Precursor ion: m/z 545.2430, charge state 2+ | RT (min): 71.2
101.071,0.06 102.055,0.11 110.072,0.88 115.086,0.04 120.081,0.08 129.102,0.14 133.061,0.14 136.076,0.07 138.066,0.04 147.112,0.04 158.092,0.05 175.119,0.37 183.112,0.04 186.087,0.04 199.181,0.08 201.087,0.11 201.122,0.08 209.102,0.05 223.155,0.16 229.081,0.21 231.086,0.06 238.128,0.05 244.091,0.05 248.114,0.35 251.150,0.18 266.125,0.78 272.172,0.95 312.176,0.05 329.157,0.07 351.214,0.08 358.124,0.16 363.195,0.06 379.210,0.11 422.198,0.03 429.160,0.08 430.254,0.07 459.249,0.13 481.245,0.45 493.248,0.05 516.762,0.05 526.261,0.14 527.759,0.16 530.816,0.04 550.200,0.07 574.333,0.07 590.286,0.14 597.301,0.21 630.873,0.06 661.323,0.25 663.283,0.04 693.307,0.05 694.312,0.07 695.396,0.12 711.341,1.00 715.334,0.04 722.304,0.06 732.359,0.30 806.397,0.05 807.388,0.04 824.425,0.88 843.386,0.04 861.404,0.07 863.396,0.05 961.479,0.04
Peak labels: 175.12 (y1), 312.18 (y2), 459.25 (y3), 590.29 (y4), 661.32 (y5), 732.36 (y6), 861.40 (y7), 229.08 (b2), 358.12 (b3), 429.16 (b4), 158.09 (y1-NH3), 715.33 (y6-NH3), 843.39 (y7-H2O), 422.20 (y7-H2O(2+)), 201.09 (a2), 102.06 (imm E), 110.07 (imm H), 120.08 (imm F)
Candidate peptides:
#1 (fo)-EAEAAMFHR - 0.85
Modifications: formylation on the N-terminus; Molecular formula: C46H68N14O15S; Precursor error: +0.5 ppm; Matched intensity: 29%; Protein match: Isoform M1 of Pyruvate kinase PKM (Pkm, P52480-2); Protein positions: 384-392; Taxon: Mus musculus; Measured neutral mass: 1088.471 Da; Residues the ladder does not order: E1-A2

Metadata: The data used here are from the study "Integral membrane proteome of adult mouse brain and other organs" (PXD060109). Origin (species): Mus musculus. Recorded for this sample: genotype: wild type; material: skeletal muscle; extract: integral membrane fraction (carbonate-extracted); time: adult. Enzymatic digestion was performed using trypsin.